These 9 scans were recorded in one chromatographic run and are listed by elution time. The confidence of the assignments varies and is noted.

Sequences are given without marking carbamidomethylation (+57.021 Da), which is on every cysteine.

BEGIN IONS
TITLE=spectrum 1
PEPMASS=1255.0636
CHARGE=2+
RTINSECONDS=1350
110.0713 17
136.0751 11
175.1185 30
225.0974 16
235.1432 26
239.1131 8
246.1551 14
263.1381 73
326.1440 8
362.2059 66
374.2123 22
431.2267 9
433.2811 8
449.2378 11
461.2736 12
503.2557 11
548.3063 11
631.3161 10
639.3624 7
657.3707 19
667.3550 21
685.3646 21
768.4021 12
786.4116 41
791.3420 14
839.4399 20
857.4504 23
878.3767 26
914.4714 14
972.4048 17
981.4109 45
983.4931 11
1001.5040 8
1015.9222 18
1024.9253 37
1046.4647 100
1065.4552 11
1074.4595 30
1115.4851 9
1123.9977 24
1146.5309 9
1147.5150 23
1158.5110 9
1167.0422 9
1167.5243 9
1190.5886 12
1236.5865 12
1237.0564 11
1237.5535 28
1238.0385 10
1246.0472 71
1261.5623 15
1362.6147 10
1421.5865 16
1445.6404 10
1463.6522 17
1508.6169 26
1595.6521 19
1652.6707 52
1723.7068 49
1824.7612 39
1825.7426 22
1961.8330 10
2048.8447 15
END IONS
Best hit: YVVVSHTAGSSCNTPASCQQ(deam)QAR [0.90]; YVVVSHTAGSSCNTPASCQQQ(deam)AR [0.05]
Precursor mass error: +0.2 ppm
Measured neutral mass: 2508.113 Da
Peak annotations (best match): 175.12 -> y1 | 246.16 -> y2 | 374.21 -> y3 | 503.26 -> y4 | 631.32 -> y5 | 791.34 -> y6 | 878.38 -> y7 | 1046.46 -> y9 | 1147.52 -> y10 | 1261.56 -> y11 | 1421.59 -> y12 | 1508.62 -> y13 | 1595.65 -> y14 | 1652.67 -> y15 | 1723.71 -> y16 | 1824.76 -> y17 | 981.41 -> y18++ | 2048.84 -> y19 | 1024.93 -> y19++ | 1074.46 -> y20++ | 1124.00 -> y21++ | 263.14 -> b2 | 362.21 -> b3 | 461.27 -> b4 | 548.31 -> b5 | 685.36 -> b6 | 786.41 -> b7 | 857.45 -> b8 | 914.47 -> b9 | 1001.50 -> b10 | 1362.61 -> b13 | 1463.65 -> b14 | 972.40 -> y18-H2O++ | 1015.92 -> y19-H2O++ | 1065.46 -> y20-H2O++ | 1115.49 -> y21-NH3++ | 667.36 -> b6-H2O | 768.40 -> b7-H2O | 839.44 -> b8-H2O | 983.49 -> b10-H2O | 1445.64 -> b14-H2O | 235.14 -> a2 | 433.28 -> a4 | 657.37 -> a6 | 1246.05 -> precursor-H2O++ | 225.10 -> internal SH | 239.11 -> internal HT | 326.14 -> internal SHT | 110.07 -> imm. H | 136.08 -> imm. Y

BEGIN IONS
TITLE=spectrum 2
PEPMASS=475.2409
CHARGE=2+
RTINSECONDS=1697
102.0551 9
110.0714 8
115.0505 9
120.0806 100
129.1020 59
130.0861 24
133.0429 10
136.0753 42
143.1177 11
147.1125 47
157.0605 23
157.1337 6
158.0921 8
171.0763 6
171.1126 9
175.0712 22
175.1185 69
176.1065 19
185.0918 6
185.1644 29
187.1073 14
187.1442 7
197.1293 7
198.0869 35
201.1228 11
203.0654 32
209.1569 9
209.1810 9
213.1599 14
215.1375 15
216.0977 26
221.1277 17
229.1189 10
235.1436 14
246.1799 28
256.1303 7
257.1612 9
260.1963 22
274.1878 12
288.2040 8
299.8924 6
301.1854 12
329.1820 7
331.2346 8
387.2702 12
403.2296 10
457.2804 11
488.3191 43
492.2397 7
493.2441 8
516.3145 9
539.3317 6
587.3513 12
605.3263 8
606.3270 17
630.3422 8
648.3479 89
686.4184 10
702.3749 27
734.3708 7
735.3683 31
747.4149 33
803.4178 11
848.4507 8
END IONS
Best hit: SN(deam)VCTLVR [0.98]
Precursor mass error: -2.8 ppm
Measured neutral mass: 948.467 Da
Peak annotations: 175.12 -> y1 | 274.19 -> y2 | 387.27 -> y3 | 488.32 -> y4 | 648.35 -> y5 | 747.41 -> y6 | 203.07 -> b2 | 158.09 -> y1-NH3 | 257.16 -> y2-NH3 | 630.34 -> y5-H2O | 175.07 -> a2 | 133.04 -> imm. C(cam)

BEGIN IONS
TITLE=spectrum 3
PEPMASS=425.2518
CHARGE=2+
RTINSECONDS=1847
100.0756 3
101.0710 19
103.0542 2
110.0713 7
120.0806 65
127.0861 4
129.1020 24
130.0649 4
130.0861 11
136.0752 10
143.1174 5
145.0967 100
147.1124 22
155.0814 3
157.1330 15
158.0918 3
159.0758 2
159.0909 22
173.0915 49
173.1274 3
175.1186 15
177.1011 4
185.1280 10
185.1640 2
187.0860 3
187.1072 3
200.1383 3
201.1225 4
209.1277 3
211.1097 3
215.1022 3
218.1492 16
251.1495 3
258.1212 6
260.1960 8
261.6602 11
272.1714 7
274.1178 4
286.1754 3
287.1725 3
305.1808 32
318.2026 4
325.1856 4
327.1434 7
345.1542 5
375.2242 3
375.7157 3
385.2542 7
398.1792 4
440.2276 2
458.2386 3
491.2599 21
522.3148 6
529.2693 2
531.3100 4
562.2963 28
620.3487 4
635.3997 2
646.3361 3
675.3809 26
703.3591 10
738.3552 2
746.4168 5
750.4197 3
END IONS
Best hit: VDLHLPR [0.90]
Precursor mass error: +2.6 ppm
Measured neutral mass: 848.489 Da
Peak annotations: 175.12 -> y1 | 272.17 -> y2 | 385.25 -> y3 | 522.31 -> y4 | 261.66 -> y4++ | 635.40 -> y5 | 318.20 -> y5++ | 750.42 -> y6 | 375.72 -> y6++ | 215.10 -> b2 | 675.38 -> b6 | 158.09 -> y1-NH3 | 187.11 -> a2 | 110.07 -> imm. H

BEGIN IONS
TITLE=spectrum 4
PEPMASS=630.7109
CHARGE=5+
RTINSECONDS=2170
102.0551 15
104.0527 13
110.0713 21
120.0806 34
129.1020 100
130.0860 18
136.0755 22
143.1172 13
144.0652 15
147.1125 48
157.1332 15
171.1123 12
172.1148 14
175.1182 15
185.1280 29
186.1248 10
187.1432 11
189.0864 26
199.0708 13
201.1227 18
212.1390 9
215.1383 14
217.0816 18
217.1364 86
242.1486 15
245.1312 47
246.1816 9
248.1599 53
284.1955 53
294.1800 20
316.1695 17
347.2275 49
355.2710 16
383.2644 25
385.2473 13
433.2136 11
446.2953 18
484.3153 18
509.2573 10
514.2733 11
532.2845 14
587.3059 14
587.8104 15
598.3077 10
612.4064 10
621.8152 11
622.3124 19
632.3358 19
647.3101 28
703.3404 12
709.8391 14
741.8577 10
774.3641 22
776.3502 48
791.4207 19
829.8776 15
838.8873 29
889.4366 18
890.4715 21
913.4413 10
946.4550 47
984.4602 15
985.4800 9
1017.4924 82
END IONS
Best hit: GKWERPFEVKDTEEEDFHVDQ(deam)VTTVK [0.85]; something unlisted [0.15]
Precursor mass error: +6.1 ppm
Measured neutral mass: 3148.518 Da
Peak annotations: 147.11 -> y1 | 246.18 -> y2 | 347.23 -> y3 | 791.42 -> y7 | 890.47 -> y8 | 514.27 -> y9++ | 587.81 -> y10++ | 709.84 -> y12++ | 774.36 -> y13++ | 838.89 -> y14++ | 186.12 -> b2 | 129.10 -> y1-H2O | 130.09 -> y1-NH3 | 829.88 -> y14-H2O++ | 102.06 -> imm. E | 110.07 -> imm. H | 120.08 -> imm. F

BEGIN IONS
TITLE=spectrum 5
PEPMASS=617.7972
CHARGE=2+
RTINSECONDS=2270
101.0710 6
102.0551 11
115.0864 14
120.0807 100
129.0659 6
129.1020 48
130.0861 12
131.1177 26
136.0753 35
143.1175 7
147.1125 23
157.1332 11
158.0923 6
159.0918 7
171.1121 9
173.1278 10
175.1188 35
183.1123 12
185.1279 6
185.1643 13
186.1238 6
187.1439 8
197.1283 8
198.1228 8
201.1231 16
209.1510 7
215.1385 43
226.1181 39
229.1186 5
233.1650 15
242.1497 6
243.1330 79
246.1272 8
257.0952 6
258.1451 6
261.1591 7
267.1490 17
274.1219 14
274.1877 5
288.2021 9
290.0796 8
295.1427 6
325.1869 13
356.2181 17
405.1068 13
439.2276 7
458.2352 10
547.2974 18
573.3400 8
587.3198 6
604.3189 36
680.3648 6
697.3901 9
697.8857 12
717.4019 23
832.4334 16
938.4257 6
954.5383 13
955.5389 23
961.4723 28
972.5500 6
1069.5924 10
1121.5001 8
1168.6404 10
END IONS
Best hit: LCQ(deam)DLGPGAFR [0.99]
Precursor mass error: -1.1 ppm
Measured neutral mass: 1233.580 Da
Peak annotations: 175.12 -> y1 | 547.30 -> y5 | 604.32 -> y6 | 717.40 -> y7 | 832.43 -> y8 | 961.47 -> y9 | 1121.50 -> y10 | 274.12 -> b2 | 158.09 -> y1-NH3 | 246.13 -> a2 | 226.12 -> internal PGA | 325.19 -> internal LGPG | 405.11 -> internal CQ(deam)D | 120.08 -> imm. F

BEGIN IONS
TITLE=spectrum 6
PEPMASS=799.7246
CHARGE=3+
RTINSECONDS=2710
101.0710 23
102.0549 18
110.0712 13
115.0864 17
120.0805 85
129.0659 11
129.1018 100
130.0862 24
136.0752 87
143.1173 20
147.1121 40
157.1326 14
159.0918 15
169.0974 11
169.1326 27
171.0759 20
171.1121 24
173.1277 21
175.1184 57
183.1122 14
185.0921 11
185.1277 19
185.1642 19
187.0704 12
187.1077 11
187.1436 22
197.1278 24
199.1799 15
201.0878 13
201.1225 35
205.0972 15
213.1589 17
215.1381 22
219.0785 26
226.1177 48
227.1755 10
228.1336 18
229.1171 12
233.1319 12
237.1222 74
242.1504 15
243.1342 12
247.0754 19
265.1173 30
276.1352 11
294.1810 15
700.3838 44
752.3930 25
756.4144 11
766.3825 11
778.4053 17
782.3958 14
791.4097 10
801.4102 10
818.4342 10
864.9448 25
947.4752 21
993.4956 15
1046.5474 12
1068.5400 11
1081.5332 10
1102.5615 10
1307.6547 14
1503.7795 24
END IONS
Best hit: TYFGAEPQPVNFVEASDQ(deam)IRK [0.80]; something unlisted [0.20]
Measured neutral mass: 2396.152 Da
Peak annotations: 147.11 -> y1 | 818.43 -> y7 | 947.48 -> y8 | 1046.55 -> y9 | 1307.65 -> y11 | 1503.78 -> y13 | 752.39 -> y13++ | 864.94 -> y15++ | 993.50 -> y18++ | 265.12 -> b2 | 129.10 -> y1-H2O | 130.09 -> y1-NH3 | 801.41 -> y7-NH3 | 237.12 -> a2 | 276.14 -> internal FGA | 101.07 -> imm. Q | 102.05 -> imm. E | 120.08 -> imm. F | 136.08 -> imm. Y

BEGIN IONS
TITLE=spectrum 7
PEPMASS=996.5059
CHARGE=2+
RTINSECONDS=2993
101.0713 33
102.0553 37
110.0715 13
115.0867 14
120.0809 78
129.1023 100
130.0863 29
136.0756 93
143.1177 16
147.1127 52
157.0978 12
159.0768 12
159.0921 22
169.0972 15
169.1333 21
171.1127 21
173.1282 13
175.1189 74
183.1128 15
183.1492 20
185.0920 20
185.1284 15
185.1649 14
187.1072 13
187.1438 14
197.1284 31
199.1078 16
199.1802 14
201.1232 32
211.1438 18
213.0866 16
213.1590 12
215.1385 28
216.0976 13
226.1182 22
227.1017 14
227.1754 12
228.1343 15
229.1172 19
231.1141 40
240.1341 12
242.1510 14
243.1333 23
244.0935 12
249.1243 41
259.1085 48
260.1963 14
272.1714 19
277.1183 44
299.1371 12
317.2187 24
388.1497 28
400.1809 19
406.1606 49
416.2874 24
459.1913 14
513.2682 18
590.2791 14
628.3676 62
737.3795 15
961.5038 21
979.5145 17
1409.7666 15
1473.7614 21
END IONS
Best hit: EFQ(deam)LPSSQISM(ox)VPN(deam)VGLK [0.99]
Precursor mass error: +2.6 ppm
Measured neutral mass: 1990.997 Da
Peak annotations: 147.11 -> y1 | 260.20 -> y2 | 317.22 -> y3 | 416.29 -> y4 | 628.37 -> y6 | 961.50 -> y9 | 1473.76 -> y14 | 737.38 -> y14++ | 277.12 -> b2 | 406.16 -> b3 | 129.10 -> y1-H2O | 130.09 -> y1-NH3 | 1409.77 -> y14-CH4SO | 259.11 -> b2-H2O | 388.15 -> b3-H2O | 102.06 -> a1 | 249.12 -> a2 | 400.18 -> internal PSSQ | 459.19 -> internal M(ox)VPN(deam) | 513.27 -> internal PSSQI | 101.07 -> imm. Q | 120.08 -> imm. F

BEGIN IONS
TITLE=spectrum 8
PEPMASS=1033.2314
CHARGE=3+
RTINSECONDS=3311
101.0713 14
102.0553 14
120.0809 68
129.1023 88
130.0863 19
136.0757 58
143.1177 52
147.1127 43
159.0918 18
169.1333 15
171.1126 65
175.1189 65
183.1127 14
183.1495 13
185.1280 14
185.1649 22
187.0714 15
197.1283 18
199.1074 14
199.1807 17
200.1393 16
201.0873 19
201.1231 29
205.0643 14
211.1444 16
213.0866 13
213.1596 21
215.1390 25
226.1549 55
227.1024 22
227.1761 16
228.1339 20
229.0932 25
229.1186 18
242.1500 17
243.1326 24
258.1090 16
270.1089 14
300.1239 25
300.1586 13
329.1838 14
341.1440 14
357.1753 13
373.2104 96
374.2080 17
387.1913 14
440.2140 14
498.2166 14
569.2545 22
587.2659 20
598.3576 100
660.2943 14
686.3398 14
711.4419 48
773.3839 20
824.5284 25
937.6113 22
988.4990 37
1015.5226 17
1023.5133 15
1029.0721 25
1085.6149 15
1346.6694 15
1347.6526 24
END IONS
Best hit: VAEGTQ(deam)VLELPFKGDDITM(ox)VLILPKPEK [0.90]
Precursor mass error: +1.8 ppm
Measured neutral mass: 3096.672 Da
Peak annotations: 147.11 -> y1 | 373.21 -> y3 | 598.36 -> y5 | 711.44 -> y6 | 824.53 -> y7 | 937.61 -> y8 | 1029.07 -> y18++ | 1085.61 -> y19++ | 171.11 -> b2 | 300.16 -> b3 | 357.18 -> b4 | 587.27 -> b6 | 686.34 -> b7 | 129.10 -> y1-H2O | 130.09 -> y1-NH3 | 242.15 -> y4-H2O++ | 440.21 -> b5-H2O | 569.25 -> b6-H2O | 143.12 -> a2 | 329.18 -> a4 | 183.15 -> internal LP-CO | 185.16 -> internal VL-CO | 187.07 -> internal EG | 197.13 -> internal IT-H2O | 199.11 -> internal PE-CO | 199.18 -> internal LI-CO | 201.09 -> internal AE | 201.12 -> internal Q(deam)V-CO | 211.14 -> internal LP | 213.16 -> internal VL | 215.14 -> internal IT | 226.15 -> internal PK | 227.10 -> internal PE | 227.18 -> internal LI | 229.12 -> internal Q(deam)V | 243.13 -> internal LE | 258.11 -> internal AEG | 387.19 -> internal GTQ(deam)V | 102.06 -> imm. E | 120.08 -> imm. F

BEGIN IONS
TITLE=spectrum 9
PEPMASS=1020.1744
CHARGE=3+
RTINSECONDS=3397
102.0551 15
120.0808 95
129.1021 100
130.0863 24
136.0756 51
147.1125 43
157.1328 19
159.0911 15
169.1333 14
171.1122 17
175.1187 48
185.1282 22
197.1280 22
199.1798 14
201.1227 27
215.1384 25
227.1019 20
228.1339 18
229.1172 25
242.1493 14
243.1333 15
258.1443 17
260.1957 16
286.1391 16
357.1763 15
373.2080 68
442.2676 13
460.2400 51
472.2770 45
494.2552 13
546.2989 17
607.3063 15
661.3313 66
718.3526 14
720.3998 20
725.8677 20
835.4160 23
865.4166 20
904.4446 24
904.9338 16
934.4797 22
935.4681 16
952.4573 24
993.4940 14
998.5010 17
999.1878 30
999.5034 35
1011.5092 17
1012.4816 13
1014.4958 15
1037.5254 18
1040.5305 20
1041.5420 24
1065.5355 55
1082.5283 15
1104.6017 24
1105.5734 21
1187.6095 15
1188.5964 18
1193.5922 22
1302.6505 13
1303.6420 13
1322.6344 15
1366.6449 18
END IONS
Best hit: FRIEDGFSLKEQLQ(deam)DM(ox)GLVDLFSPEK [0.90]
Precursor mass error: +0.3 ppm
Measured neutral mass: 3057.501 Da
Peak annotations: 147.11 -> y1 | 373.21 -> y3 | 460.24 -> y4 | 607.31 -> y5 | 720.40 -> y6 | 835.42 -> y7 | 934.48 -> y8 | 1104.60 -> y10 | 1366.64 -> y12 | 546.30 -> b4 | 661.33 -> b5 | 718.35 -> b6 | 865.42 -> b7 | 952.46 -> b8 | 1065.54 -> b9 | 725.87 -> b12++ | 904.44 -> b15++ | 129.10 -> y1-H2O | 130.09 -> y1-NH3 | 258.14 -> y2-H2O | 1302.65 -> y12-CH4SO | 1014.50 -> precursor-NH3+++ | 171.11 -> internal GL | 201.12 -> internal SL | 215.14 -> internal IE-CO | 227.10 -> internal PE | 229.12 -> internal DL | 242.15 -> internal QL | 243.13 -> internal IE | 102.06 -> imm. E | 120.08 -> imm. F

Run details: The sample under study is from Homo sapiens. The digesting enzyme was trypsin. The spectra were recorded on Q Exactive HF.